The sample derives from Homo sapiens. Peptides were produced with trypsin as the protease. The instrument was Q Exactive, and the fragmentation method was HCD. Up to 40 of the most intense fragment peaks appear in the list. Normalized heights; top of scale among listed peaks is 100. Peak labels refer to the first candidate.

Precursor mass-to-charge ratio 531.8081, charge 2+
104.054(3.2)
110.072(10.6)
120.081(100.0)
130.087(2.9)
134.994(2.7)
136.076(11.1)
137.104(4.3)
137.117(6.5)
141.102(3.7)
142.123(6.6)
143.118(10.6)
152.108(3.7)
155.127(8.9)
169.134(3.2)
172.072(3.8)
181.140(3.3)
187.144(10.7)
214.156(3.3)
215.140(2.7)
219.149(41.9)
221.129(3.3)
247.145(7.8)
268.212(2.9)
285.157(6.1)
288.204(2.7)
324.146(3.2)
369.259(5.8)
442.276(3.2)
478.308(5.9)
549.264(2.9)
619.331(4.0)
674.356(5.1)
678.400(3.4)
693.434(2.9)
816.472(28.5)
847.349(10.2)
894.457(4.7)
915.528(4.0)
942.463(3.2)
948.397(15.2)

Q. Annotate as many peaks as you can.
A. 120.081 immonium F | 136.076 immonium Y | 137.117 y1-H2O+ | 155.127 y1+ | 172.072 internal GN | 187.144 internal TL-CO | 215.140 internal TL | 219.149 a2+ | 247.145 b2+ | 268.212 y2+ | 285.157 internal GNI | 369.259 y3+ | 816.472 y7+

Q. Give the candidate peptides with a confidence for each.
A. FVGNIYTLK(+8)
Match probability: 0.99

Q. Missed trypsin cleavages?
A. Missed sites: 0.